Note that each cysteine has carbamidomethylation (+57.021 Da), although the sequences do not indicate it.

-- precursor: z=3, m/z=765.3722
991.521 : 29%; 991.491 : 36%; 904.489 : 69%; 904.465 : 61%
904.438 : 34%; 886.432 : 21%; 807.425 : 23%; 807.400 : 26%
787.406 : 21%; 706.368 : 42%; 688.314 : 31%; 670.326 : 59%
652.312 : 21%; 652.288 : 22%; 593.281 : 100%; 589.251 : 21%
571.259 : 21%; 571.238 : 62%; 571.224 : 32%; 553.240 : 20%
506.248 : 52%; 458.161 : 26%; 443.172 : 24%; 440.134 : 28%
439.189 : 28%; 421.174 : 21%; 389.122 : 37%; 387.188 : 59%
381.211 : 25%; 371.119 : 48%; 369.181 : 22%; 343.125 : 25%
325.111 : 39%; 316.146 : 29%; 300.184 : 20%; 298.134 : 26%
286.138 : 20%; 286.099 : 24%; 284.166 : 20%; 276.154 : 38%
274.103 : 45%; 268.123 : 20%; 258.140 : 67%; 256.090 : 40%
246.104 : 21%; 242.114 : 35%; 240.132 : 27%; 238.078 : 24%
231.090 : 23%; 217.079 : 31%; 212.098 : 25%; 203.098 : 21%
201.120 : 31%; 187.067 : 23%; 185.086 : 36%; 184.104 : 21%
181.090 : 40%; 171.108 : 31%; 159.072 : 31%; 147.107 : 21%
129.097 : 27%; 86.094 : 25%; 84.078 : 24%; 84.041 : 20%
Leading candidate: N[Deamidated]GTDSLVVAGTTGESPTLSTEEK
Confidence in the match: 0.90
Other contenders: n/a
Molecular formula: C94H156N24O42
Theoretical neutral mass: 2293.0809 Da
Precursor error: +6.0 ppm
Bonds covered: 10 of 22
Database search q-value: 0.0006
From protein: 4-hydroxy-tetrahydrodipicolinate synthase (dapA, Q04796)
Organism: Bacillus subtilis
Precursor neutral mass: 2293.095 Da
Residues the ladder does not order: N1-T3, D4-L6, V8-E14, T20-E21, E22-K23
Labelled peaks: 86.09 [L/I immonium] | 246.10 [a3] | 256.09 [b3-18] | 258.14 [y2-18] | 274.10 [b3] | 276.15 [y2] | 286.14 [internal SPT] | 371.12 [b4-18] | 387.19 [y3-18] | 458.16 [b5-18] | 506.25 [y4] | 571.24 [b6-18] | 589.25 [b6] | 593.28 [y5] | 688.31 [b7] | 706.37 [y6] | 807.40 [y7] | 904.47 [y8] | 991.49 [y9]

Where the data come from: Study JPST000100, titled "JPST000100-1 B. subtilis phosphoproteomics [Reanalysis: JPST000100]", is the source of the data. Taxonomy: Bacillus subtilis. Sample conditions: extract: phosphopeptide enrichment. Enzyme: trypsin. The instrument in this experiment was TripleTOF 5600.